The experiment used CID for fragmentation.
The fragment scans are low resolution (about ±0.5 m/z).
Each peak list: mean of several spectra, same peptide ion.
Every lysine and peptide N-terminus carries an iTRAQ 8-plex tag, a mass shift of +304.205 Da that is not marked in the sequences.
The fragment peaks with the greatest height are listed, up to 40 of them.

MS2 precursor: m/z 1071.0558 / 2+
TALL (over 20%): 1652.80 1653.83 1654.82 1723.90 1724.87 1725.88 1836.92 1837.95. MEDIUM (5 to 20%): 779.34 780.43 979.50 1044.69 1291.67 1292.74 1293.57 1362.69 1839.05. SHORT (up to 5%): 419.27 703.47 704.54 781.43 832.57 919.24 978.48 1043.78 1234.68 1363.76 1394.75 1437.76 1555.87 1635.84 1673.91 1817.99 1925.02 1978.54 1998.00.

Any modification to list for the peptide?
No, nothing to report.

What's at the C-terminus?
Residue: arginine (R).

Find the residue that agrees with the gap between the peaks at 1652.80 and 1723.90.
The match is alanine (A): gap 71.10, residue mass 71.04.

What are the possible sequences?
1) LAPYTGAALAEYFMYR | confident, 99%

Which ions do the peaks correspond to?
779.34  y5
979.50  y7
1234.68  y10
1291.67  y11
1555.87  y13
1652.80  y14
1723.90  y15
978.48  b7
1362.69  b11
1635.84  y14-NH3
832.57  b5-H2O
780.43  y5 M+1
1292.74  y11 M+1
1363.76  b11 M+1
1653.83  y14 M+1
1724.87  y15 M+1